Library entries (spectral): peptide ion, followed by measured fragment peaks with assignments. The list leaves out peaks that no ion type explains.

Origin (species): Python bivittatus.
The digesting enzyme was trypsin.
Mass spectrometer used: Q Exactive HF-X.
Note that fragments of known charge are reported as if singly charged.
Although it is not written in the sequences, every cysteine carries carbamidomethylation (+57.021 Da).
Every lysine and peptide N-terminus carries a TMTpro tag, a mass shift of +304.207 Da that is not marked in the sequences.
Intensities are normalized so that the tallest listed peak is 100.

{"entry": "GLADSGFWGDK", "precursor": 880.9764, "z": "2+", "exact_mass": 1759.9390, "data": [[120.081,4,"imm(F)"],[159.092,3,"imm(W)"],[305.214,23,"tag ion"],[334.241,2,"a1"],[362.236,23,"b1"],[447.325,11,"a2"],[451.320,63,"y1"],[475.320,23,"b2"],[518.363,3,"a3"],[546.357,17,"b3"],[566.347,11,"y2"],[623.369,34,"y3"],[661.384,50,"b4"],[720.421,2,"a5"],[730.406,1,"b5-H2O"],[748.416,10,"b5"],[787.428,2,"b6-H2O"],[805.438,16,"b6"],[809.448,24,"y4"],[871.973,4,"p-H2O 2+"],[924.512,14,"a7"],[952.506,26,"b7"],[956.517,6,"y5"],[1013.538,9,"y6"],[1082.556,2,"y7-H2O"],[1100.570,26,"y7"],[1110.591,7,"a8"],[1138.586,12,"b8"],[1195.608,5,"b9"],[1215.596,8,"y8"],[1286.633,8,"y9"],[1310.634,21,"b10"],[1399.719,3,"y10"],[1760.947,100,"p"]]}
Certainty: near certain

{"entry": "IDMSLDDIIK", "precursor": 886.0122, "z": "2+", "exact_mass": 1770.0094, "data": [[305.214,30,"tag ion"],[390.304,13,"a1"],[418.299,27,"b1"],[451.320,73,"y1"],[533.326,31,"b2"],[564.405,19,"y2"],[636.375,2,"a3"],[664.367,8,"b3"],[677.488,17,"y3"],[733.382,2,"b4-H2O"],[751.398,9,"b4"],[792.515,13,"y4"],[836.487,2,"a5"],[846.471,3,"b5-H2O"],[864.484,4,"b5"],[907.542,8,"y5"],[979.511,19,"b6"],[1020.626,3,"y6"],[1094.535,44,"b7"],[1107.658,8,"y7"],[1179.624,4,"a8"],[1207.621,24,"b8"],[1238.698,11,"y8"],[1320.705,17,"b9"],[1353.724,11,"y9"],[1771.017,100,"p"]]}
Certainty: near certain